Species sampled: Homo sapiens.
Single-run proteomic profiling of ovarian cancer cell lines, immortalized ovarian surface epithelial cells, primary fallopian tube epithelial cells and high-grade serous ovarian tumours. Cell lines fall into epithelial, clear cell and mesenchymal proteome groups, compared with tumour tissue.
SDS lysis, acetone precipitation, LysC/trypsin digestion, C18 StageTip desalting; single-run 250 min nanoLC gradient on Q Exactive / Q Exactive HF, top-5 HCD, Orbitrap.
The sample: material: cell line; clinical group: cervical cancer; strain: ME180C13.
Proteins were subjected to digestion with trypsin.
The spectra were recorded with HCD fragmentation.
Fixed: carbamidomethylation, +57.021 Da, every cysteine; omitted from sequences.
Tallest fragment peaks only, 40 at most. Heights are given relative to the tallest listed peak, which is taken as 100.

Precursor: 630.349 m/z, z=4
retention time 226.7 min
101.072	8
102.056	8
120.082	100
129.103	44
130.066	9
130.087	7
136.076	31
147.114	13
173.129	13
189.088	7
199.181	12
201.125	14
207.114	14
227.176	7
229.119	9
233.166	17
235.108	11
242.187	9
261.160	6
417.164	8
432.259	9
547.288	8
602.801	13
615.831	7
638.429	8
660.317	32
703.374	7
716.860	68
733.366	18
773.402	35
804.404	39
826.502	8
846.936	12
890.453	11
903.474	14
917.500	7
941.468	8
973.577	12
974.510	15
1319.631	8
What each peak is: 102.06 -> immonium E | 120.08 -> immonium F | 129.10 -> y1-H2O | 130.09 -> y1-NH3 | 147.11 -> y1 | 173.13 -> VT-CO internal | 189.09 -> TS internal | 199.18 -> IL-CO internal | 201.13 -> VT internal | 207.11 -> SF-CO internal | 227.18 -> IL internal | 229.12 -> LD internal | 233.17 -> FI-CO internal | 235.11 -> SF internal | 242.19 -> b2 | 261.16 -> FI internal | 417.16 -> DTEA internal | 432.26 -> y3 | 547.29 -> y4 | 602.80 -> y10++ | 638.43 -> b6 | 660.32 -> y11++ | 716.86 -> y12++ | 733.37 -> y5 | 773.40 -> y13++ | 804.40 -> y6 | 826.50 -> b8 | 846.94 -> y14++ | 890.45 -> y15++ | 903.47 -> y7 | 973.58 -> b9 | 974.51 -> y8 | 1319.63 -> y11
Best hit: IKLPSVTSFILDTEAVAWDREK
How sure: near certain, 99%
Modified residues: none
Share of listed intensity explained: 89%
Source protein: DNA ligase 1 (LIG1, P18858)
Organism: Homo sapiens
Observed mass: 2517.367 Da
Order not shown by the fragments: I1-K2, L3-V6, T13-E14, R20-E21